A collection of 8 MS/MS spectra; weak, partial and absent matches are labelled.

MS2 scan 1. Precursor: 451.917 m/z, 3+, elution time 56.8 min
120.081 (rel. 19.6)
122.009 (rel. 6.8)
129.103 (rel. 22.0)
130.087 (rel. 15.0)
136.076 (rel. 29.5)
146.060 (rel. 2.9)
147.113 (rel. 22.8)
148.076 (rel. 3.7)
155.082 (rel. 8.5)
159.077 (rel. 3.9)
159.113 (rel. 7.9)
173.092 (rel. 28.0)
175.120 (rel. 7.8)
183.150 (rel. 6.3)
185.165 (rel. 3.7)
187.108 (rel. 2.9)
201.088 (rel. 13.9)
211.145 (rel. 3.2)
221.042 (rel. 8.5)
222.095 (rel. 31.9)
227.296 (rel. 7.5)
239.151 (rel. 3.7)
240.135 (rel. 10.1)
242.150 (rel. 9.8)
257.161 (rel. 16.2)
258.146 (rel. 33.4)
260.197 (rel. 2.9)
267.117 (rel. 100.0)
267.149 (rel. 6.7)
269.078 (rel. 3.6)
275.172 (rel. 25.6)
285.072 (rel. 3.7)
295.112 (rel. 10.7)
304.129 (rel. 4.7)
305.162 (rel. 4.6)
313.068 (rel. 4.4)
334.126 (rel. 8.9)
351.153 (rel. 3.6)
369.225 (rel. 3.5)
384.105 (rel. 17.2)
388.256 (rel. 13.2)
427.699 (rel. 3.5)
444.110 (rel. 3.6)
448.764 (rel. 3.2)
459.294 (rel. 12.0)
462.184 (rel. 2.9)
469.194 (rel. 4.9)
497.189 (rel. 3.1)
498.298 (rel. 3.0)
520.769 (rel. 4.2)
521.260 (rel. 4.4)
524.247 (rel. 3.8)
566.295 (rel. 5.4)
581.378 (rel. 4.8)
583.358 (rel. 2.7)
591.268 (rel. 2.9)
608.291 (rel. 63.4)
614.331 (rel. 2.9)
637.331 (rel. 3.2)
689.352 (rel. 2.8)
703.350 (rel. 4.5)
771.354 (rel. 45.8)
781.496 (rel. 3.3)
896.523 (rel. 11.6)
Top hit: AEASVDTVHAILK
Conf.: 0.90
PTMs: none; Molecular formula: C59H100N16O20; Calculated monoisotopic mass: 1352.7300 Da; Observed mass: 1352.729 Da
Fragment annotation: a2 at 173.092, y1 at 147.113, y1-H2O at 129.103, y1-NH3 at 130.087, b2 at 201.088, y8 at 896.523, y5 at 581.378, y7 at 781.496, y8++ at 448.764, y9++ at 498.298, y2 at 260.197

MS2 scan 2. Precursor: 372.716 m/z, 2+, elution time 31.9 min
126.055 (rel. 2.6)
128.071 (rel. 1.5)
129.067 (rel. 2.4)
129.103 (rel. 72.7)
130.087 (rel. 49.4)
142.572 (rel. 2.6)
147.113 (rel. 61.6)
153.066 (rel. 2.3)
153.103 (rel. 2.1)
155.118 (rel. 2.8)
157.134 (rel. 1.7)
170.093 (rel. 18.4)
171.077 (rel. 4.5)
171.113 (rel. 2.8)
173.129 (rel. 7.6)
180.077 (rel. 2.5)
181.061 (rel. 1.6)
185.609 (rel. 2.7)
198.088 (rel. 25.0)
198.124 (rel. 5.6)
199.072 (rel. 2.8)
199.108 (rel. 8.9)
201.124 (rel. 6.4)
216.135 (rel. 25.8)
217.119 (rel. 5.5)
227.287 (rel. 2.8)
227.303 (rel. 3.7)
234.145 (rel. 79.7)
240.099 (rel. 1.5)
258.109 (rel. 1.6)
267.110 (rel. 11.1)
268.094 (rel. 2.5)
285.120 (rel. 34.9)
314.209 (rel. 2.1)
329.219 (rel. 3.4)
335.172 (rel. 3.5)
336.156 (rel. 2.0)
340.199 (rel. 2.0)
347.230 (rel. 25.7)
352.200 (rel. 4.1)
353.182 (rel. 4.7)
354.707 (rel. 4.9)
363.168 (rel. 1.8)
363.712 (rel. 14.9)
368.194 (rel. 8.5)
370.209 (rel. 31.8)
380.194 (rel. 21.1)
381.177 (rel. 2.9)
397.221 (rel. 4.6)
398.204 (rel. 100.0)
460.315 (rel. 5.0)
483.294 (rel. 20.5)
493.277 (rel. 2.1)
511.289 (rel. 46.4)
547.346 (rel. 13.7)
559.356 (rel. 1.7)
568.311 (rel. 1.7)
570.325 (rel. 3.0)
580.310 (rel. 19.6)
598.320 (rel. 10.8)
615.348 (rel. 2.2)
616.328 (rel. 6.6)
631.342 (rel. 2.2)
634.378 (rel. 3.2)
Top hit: [+26.0157]-NGSLLSK
Conf.: 0.45
Other possibilities: [+26.0157]-NGSLISK (0.45)
These differ only by I and L, which have the same mass.
Observed mass: 743.417 Da
Fragment annotation (first sequence): b4 at 398.204, y2 at 234.145, y1-H2O at 129.103, y1 at 147.113, y1-NH3 at 130.087, b5 at 511.289, b3 at 285.120, a4 at 370.209, y2-H2O at 216.135, y3 at 347.230, b2 at 198.088, b4-H2O at 380.194, a5 at 483.294, b6-H2O at 580.310, a2 at 170.093, prec-H2O++ at 363.712, y5 at 547.346, b3-H2O at 267.110, b6 at 598.320, int SL-CO at 173.129, int SL at 201.124, y2-NH3 at 217.119, y4 at 460.315, y3-H2O at 329.219, a6 at 570.325, b4-NH3 at 381.177, b3-NH3 at 268.094, b2-H2O at 180.077, int SLL at 314.209, b5-H2O at 493.277, b2-NH3 at 181.061

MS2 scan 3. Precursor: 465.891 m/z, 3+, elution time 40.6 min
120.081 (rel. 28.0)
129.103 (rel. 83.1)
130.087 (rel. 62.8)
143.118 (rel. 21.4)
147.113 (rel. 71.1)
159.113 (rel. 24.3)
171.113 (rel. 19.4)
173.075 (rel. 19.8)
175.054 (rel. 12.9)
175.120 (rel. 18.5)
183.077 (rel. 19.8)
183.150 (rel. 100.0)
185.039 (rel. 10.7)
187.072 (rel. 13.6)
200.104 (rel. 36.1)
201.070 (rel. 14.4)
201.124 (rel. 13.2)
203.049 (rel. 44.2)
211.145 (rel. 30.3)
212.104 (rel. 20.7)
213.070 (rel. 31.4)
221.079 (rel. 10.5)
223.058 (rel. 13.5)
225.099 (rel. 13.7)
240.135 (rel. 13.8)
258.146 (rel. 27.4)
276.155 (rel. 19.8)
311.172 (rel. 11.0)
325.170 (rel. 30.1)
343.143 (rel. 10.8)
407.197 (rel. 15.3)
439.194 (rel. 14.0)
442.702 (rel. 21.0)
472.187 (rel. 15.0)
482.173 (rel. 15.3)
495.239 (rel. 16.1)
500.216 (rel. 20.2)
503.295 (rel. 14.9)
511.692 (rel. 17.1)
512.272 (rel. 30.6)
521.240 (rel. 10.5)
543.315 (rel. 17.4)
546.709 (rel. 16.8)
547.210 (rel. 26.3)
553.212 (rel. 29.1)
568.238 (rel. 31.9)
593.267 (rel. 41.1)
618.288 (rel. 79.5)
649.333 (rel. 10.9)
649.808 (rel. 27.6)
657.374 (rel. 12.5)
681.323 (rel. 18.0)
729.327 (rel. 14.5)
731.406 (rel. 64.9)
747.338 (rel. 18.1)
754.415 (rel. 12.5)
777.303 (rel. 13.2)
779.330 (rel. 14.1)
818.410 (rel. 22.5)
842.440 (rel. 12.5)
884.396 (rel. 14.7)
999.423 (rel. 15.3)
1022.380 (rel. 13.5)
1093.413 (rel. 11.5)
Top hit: PLSVDHEPNMEK
Conf.: 0.99
PTMs: none; Molecular formula: C59H94N16O21S; Calculated monoisotopic mass: 1394.6500 Da; Observed mass: 1394.651 Da
Fragment annotation: a2 at 183.150, y1-H2O at 129.103, y5 at 618.288, y1 at 147.113, y1-NH3 at 130.087, y10++ at 593.267, b5 at 512.272, b2 at 211.145, b6++ at 325.170, y11++ at 649.808, y2-H2O at 258.146, y7++ at 442.702, int PN at 212.104, y8++ at 500.216, y2 at 276.155, y6 at 747.338, b9++ at 495.239, y3 at 407.197, y8 at 999.423, int EPNM at 472.187, y7 at 884.396, y6-H2O at 729.327, int SVDH at 439.194, int LS at 201.124, b6 at 649.333, int PNM at 343.143, y4 at 521.240

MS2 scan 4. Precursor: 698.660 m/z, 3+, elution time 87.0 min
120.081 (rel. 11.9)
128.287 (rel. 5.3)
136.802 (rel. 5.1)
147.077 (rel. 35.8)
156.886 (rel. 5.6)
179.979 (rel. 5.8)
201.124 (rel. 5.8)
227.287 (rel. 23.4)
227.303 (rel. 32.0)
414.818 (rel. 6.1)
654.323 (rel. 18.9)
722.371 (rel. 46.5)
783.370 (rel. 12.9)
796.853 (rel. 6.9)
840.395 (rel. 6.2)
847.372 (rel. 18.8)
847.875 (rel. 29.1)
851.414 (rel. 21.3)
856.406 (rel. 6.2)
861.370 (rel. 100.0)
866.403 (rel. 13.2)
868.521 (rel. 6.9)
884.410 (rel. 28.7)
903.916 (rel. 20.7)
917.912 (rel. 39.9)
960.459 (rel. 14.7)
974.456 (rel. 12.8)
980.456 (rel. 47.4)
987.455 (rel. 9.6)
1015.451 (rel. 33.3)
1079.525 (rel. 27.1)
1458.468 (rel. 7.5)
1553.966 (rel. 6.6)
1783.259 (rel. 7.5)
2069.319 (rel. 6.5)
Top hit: VDRPADETMVEEPTEIIGA with a sodium ion in place of a proton (+21.982 Da) (unlocalised)
Conf.: 0.90
Observed mass: 2092.958 Da
Fragment annotation: b15++ at 861.370, y9 at 980.456, b16++ at 917.912, y2 at 147.077, b9 at 1015.451, b8 at 884.410, y10 at 1079.525, y8 at 851.414, b6 at 654.323, b8-H2O at 866.403, b7 at 783.370, b17++ at 974.456, a9 at 987.455, b14++ at 796.853

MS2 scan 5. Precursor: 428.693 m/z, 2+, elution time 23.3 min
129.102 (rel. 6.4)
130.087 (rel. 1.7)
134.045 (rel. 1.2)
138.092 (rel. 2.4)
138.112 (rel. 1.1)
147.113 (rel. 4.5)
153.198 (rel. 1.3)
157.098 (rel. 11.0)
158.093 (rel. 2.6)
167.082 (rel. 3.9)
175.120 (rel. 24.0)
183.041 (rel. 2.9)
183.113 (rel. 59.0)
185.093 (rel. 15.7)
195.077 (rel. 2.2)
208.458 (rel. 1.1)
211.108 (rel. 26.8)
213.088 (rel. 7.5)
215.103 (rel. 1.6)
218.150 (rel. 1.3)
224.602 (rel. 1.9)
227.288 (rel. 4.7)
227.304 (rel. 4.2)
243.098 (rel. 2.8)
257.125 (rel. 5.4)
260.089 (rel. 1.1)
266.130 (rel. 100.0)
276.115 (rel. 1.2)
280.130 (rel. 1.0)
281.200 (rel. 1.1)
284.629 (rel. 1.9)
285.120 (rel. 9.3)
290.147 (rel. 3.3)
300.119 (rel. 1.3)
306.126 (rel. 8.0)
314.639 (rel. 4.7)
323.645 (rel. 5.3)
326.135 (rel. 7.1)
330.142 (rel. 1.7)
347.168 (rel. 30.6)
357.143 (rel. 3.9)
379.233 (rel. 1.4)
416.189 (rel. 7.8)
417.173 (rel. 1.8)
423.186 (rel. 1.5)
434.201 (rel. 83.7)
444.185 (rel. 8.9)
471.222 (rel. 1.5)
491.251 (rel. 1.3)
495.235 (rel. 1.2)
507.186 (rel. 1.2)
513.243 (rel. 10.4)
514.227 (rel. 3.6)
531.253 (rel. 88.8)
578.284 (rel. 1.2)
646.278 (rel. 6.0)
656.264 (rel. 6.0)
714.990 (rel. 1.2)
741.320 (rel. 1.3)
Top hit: [-18.0106]-EVDPSGDR
Conf.: 0.75
Other possibilities: anything else (0.25)
Observed mass: 855.371 Da
Fragment annotation: y5++ at 266.130, y5 at 531.253, y4 at 434.201, a2 at 183.113, y3 at 347.168, b2 at 211.108, y1 at 175.120, int PS at 185.093, int PS-CO at 157.098, y5-H2O at 513.243, y4-H2O at 416.189, int DP at 213.088, b3 at 326.135, y6 at 646.278, y5-H2O++ at 257.125, y6++ at 323.645, y6-H2O++ at 314.639, int DPSG at 357.143, int PS-H2O at 167.082, y5-NH3 at 514.227, y2 at 290.147, y1-NH3 at 158.093, y4-NH3 at 417.173, y3-NH3 at 330.142, int VD at 215.103, b4 at 423.186, int DPS at 300.119, int SGD at 260.089

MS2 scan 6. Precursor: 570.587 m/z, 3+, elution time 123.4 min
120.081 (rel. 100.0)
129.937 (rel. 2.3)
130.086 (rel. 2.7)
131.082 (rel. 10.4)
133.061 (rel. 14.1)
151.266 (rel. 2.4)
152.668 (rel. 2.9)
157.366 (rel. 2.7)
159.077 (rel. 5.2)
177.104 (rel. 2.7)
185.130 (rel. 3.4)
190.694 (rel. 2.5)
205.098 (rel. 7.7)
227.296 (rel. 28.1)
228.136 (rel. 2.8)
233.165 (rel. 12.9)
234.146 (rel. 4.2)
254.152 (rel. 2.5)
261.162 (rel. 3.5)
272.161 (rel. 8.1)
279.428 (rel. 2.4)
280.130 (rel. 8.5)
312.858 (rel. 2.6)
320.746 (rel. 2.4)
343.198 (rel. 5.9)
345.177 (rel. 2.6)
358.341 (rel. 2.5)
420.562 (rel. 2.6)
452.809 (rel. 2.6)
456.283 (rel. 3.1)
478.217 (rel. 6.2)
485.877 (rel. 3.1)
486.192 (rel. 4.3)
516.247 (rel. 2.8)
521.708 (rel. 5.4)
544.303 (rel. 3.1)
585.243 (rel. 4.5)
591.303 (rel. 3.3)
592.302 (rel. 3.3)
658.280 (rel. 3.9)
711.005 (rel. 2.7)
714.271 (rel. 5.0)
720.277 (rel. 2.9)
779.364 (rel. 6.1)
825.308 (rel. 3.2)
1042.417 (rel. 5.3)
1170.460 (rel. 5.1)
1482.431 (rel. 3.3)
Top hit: LFEGNEEQAAGFLFGG and an aluminium ion in place of three protons (+23.958 Da), position not fixed by the fragments
Conf.: 0.40
Other possibilities: anything else (0.60)
Observed mass: 1708.739 Da
Fragment annotation: imm. F at 120.081, y2 at 133.061, a2 at 233.165, y3 at 280.130, int GF at 205.098, b9 at 1042.417, b11 at 1170.460, b6 at 714.271, b2 at 261.162, b7-H2O at 825.308, int GF-CO at 177.104

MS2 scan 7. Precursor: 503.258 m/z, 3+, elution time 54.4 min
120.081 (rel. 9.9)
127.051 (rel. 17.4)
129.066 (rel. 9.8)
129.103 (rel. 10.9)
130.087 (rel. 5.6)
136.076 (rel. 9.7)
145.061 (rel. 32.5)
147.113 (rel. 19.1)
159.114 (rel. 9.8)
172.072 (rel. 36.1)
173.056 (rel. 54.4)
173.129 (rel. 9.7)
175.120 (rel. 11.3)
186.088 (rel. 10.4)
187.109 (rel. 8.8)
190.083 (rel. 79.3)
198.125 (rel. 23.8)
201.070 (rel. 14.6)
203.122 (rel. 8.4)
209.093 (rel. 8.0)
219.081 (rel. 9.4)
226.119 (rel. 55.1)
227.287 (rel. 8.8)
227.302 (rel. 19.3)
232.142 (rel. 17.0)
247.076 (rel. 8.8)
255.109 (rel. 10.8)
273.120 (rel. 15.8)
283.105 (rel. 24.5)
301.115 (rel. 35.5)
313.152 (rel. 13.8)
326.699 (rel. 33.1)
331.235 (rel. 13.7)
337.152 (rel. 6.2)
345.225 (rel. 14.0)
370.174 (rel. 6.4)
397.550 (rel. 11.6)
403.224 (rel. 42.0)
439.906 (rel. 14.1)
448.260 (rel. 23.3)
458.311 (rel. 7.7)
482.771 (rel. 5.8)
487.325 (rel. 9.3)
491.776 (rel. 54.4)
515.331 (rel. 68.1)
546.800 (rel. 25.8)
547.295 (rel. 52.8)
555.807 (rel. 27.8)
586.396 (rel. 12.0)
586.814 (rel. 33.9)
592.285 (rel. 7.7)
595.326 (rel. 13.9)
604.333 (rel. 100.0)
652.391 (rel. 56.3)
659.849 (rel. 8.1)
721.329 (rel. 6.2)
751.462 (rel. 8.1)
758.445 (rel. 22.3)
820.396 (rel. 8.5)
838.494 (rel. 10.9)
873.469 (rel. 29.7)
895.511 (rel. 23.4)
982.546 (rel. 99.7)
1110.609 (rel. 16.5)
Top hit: N[+0.9840]GQPQSGSVHGLLGR
Conf.: 0.85
Other possibilities: NGQ[+0.9840]PQSGSVHGLLGR (0.10)
These differ only in where the modification sits.
PTMs: deamidation on N1; Molecular formula: C62H102N22O22; Calculated monoisotopic mass: 1506.7539 Da; Observed mass: 1506.752 Da
Fragment annotation (first sequence): y12++ at 604.333, y10 at 982.546, y5 at 515.331, y6 at 652.391, int QP at 226.119, b2 at 173.056, y10++ at 491.776, y11-NH3++ at 547.295, y12+++ at 403.224, b3 at 301.115, y6++ at 326.699, a2 at 145.061, y11++ at 555.807, y11-H2O++ at 546.800, b3-H2O at 283.105, int QP-CO at 198.125, y9 at 895.511, y9++ at 448.260, y2 at 232.142, y11 at 1110.609, a3 at 273.120, y3 at 345.225, y12-H2O++ at 595.326, int PQS at 313.152, y1 at 175.120, y8 at 838.494, int GQ at 186.088, int SV-CO at 159.114, int SV at 187.109, y13-NH3++ at 659.849, y7 at 751.462, y4 at 458.311, int PQSG at 370.174, y10-H2O++ at 482.771

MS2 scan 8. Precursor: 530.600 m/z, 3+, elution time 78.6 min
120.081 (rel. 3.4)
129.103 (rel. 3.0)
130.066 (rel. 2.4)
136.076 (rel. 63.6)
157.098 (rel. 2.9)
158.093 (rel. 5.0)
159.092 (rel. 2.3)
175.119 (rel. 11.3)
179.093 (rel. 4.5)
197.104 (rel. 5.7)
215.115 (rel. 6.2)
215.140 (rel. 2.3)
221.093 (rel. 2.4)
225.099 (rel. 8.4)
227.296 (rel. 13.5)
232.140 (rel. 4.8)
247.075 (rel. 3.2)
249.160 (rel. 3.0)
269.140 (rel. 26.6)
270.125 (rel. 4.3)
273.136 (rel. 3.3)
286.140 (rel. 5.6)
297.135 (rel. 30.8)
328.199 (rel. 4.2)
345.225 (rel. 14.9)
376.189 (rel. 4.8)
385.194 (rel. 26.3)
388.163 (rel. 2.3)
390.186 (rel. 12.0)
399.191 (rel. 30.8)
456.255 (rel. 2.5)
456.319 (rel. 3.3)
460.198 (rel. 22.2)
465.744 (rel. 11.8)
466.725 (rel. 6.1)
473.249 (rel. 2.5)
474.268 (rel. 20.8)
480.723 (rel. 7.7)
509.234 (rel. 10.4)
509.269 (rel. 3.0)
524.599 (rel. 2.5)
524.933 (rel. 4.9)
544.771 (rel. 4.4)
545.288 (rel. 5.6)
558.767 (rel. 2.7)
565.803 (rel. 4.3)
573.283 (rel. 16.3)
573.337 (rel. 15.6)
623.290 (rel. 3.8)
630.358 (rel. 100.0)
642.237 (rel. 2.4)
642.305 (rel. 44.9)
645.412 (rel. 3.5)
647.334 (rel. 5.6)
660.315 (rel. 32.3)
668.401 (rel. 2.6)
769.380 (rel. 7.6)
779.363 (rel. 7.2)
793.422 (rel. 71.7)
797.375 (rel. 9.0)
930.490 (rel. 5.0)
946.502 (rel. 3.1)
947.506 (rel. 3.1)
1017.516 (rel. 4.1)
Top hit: unassigned
Observed mass: 1588.778 Da

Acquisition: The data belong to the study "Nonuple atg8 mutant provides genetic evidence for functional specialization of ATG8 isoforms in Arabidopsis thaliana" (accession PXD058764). The sample is from Arabidopsis thaliana. Conditions of this sample: strain: Col-0; material: seedlings, 7-day-old; extract: streptavidin pull-down of biotinylated proteins, on-bead trypsin digest. Enzyme: trypsin. Instrument: Orbitrap Exploris 480; fragmentation: HCD.